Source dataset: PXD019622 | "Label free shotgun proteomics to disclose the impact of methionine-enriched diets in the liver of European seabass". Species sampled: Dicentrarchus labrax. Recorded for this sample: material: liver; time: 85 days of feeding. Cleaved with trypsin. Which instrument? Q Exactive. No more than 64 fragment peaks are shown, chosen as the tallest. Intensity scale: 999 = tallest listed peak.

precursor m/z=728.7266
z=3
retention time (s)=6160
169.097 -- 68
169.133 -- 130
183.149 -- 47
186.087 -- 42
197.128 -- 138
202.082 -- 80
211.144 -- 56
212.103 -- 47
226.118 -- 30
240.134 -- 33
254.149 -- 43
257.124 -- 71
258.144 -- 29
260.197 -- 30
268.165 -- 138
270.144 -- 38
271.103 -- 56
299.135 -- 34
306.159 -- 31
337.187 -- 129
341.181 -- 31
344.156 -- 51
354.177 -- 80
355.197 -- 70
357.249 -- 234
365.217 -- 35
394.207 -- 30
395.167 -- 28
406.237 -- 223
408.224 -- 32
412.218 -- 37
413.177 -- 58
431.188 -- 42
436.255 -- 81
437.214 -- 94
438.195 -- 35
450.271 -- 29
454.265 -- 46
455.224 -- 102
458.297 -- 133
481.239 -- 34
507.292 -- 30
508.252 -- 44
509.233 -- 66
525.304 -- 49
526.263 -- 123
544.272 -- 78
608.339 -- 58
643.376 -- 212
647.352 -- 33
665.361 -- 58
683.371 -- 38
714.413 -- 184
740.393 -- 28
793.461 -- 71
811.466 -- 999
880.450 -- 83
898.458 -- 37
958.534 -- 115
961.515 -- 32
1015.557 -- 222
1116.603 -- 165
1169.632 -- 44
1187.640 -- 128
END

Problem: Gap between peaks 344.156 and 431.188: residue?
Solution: The distance between the peaks is 87.032, which fits the residue mass of serine (S), 87.032.

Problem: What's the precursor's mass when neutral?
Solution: 2183.158 Da. Working: subtract the proton mass 1.00728 from the m/z, then multiply by 3.

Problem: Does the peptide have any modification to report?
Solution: No, there is none to report.

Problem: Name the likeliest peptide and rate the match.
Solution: AANSSLPVASVATGFPAGQTPLK
Estimated confidence: 99%

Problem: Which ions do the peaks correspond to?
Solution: 260.197: y2 +LK; 357.249: y3 +P; 458.297: y4 +T; 643.376: y6 +GQ; 714.413: y7 +A; 811.466: y8 +P; 406.237: y8++; 958.534: y9 +F; 1015.557: y10 +G; 1116.603: y11 +T; 1187.640: y12 +A; 257.124: b3 +AAN; 344.156: b4 +S; 431.188: b5 +S; 544.272: b6 +L; 740.393: b8 +PV; 898.458: b10 +AS; 793.461: y8-H2O; 413.177: b5-H2O; 526.263: b6-H2O; 880.450: b10-H2O; 169.097: int. PA; 169.133: int. PV-CO; 183.149: int. LP-CO; 186.087: int. AN; 197.128: int. PV; 202.082: int. NS; 211.144: int. LP; 226.118: int. PAG; 240.134: int. VAS-H2O; 258.144: int. VAS; 268.165: int. PVA; 354.177: int. PAGQ; 355.197: int. PVAS; 454.265: int. PVASV; 455.224: int. PAGQT; 525.304: int. PVASVA

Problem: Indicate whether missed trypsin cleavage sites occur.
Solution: No, none.

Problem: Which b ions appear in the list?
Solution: b3, b4, b5, b6, b8 and b10.

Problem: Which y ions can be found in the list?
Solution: y2, y3, y4, y6, y7, y8, y9, y10, y11 and y12.